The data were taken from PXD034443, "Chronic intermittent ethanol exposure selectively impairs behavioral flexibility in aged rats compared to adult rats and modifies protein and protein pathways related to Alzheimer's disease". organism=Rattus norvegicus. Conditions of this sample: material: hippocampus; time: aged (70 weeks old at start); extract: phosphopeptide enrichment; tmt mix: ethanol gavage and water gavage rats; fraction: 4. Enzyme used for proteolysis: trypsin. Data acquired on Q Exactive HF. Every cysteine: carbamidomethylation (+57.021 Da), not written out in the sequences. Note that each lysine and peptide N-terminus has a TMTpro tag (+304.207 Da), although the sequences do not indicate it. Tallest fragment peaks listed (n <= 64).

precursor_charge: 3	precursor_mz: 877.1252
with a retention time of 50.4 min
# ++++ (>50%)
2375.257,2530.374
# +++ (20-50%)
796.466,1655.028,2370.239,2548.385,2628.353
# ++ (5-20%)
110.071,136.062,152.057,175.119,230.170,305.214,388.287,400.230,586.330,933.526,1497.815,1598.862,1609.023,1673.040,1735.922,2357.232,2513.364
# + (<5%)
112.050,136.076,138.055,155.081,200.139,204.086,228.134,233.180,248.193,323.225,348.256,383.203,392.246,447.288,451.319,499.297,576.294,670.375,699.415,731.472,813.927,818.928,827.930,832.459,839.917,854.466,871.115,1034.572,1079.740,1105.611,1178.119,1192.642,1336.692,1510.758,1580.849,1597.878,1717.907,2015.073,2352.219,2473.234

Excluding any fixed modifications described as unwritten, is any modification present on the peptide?
Yes. Mods: phosphorylation on S3.

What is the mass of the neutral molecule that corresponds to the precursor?
Take the m/z, subtract 1.00728, multiply what remains by 3, and you get 2628.354 Da.

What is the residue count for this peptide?
It contains 20 residues.

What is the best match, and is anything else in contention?
SKS(+79.97)QSSGSSATHPISVPGAR - highly likely / S(+79.97)KSQSSGSSATHPISVPGAR - less likely
The peaks do not settle the modification site.

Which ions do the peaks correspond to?
  175.119 y1+
  400.230 y4+
  499.297 y5+
  586.330 y6+
  699.415 y7+
  796.466 y8+
  933.526 y9+
  1034.572 y10+
  1105.611 y11+
  1192.642 y12+
  1336.692 y14+
  1510.758 y16+
  392.246 b1+
  383.203 y4-NH3+
  447.288 b3-H3PO4++
  670.375 b8-H3PO4++
  1497.815 b10-H3PO4+
  1598.862 b11-H3PO4+
  839.917 b11-H2O++
  1735.922 b12-H3PO4+
  871.115 parent-H2O+++
  110.071 imm H
  305.214 cleaved tag